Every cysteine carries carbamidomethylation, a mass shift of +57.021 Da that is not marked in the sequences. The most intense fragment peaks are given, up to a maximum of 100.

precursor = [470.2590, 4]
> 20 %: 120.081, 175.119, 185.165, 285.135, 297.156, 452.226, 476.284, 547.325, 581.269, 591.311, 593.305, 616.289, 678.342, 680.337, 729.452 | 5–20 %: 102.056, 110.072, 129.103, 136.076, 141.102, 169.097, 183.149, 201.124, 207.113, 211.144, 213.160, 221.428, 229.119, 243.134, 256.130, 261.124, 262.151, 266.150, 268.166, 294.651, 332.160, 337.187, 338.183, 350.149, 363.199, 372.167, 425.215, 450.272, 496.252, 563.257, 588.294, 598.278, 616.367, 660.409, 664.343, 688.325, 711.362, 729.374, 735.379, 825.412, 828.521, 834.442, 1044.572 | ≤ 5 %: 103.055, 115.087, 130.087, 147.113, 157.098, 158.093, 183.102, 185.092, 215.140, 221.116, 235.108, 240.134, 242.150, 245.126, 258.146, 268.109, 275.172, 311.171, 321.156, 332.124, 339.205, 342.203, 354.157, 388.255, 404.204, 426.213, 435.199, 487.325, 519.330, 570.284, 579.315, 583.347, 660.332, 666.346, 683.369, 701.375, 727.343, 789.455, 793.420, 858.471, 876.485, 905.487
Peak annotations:
- 175.119: y1
- 262.151: y2
- 425.215: y3
- 496.252: y4
- 593.305: y5
- 297.156: y5²⁺
- 664.343: y6
- 735.379: y7
- 834.442: y8
- 905.487: y9
- 666.346: y13²⁺
- 211.144: b2
- 476.284: b5
- 547.325: b6
- 660.409: b7
- 789.455: b8
- 876.485: b9
- 1044.572: b11
- 158.093: y1-NH3
- 245.126: y2-NH3
- 858.471: b9-H2O
- 183.149: a2
- 519.330: a6
- 240.134: internal-PAA
- 242.150: internal-AVA
- 256.130: internal-SPA
- 266.150: internal-PPA
- 268.166: internal-PAV
- 311.171: internal-AAPA
- 332.160: internal-PAY
- 337.187: internal-PPAA
- 339.205: internal-PAVA
- 450.272: internal-PPAAI
- 579.315: internal-PPAAIE
- 102.056: imm E
- 136.076: imm Y
Plausible peptides: {"PLPPAAIESPAVAAPAYSR": "confident"}
PTMs: none | Calculated mass: 1877.0047 Da | Mass error: +1.2 ppm | Matched intensity: 34% | Bond coverage: 15 of 18 | Residues the ladder does not order: P1-L2, P3-A5

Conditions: The sample under study is from Homo sapiens. Sample details: material: kidney tissue; method: LC-MS/MS, Q Exactive HF. Proteins were cut into peptides with trypsin. The data were collected using HCD fragmentation.